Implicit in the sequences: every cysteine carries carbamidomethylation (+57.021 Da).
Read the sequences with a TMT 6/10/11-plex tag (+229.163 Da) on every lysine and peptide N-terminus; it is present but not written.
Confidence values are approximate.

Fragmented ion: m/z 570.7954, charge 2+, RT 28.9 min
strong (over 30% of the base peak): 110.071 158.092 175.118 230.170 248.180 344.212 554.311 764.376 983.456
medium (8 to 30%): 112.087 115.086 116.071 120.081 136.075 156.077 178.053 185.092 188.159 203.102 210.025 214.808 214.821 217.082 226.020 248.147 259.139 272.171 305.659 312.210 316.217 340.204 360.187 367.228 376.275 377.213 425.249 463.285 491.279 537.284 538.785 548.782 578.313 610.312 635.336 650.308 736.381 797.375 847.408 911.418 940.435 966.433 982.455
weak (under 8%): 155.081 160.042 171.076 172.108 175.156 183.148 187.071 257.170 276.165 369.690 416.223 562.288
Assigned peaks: 112.087 is immonium R-NH3 | 120.081 is immonium F | 158.092 is y1-NH3 | 175.118 is y1 | 230.170 is intact tag | 259.139 is y2-NH3 | 276.165 is y2 | 316.217 is a1 | 344.212 is b1 | 360.187 is y3-NH3 | 377.213 is y3 | 463.285 is a2 | 491.279 is b2 | 578.313 is b3 | 635.336 is b4 | 650.308 is y6 | 736.381 is a5 | 764.376 is b5 | 797.375 is y7 | 847.408 is b6-H2O
Peptide call: NFSGETTR
Probability: 0.99
Modified residues: only the fixed ones
Molecular formula: C45[13C]4H78N13[15N]O17
Calculated monoisotopic mass: 1139.5774 Da
Share of listed intensity explained: 46%
Backbone bonds with an ion: 7 of 7
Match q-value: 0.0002
Order taken from the database: none

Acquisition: The sample was digested using trypsin.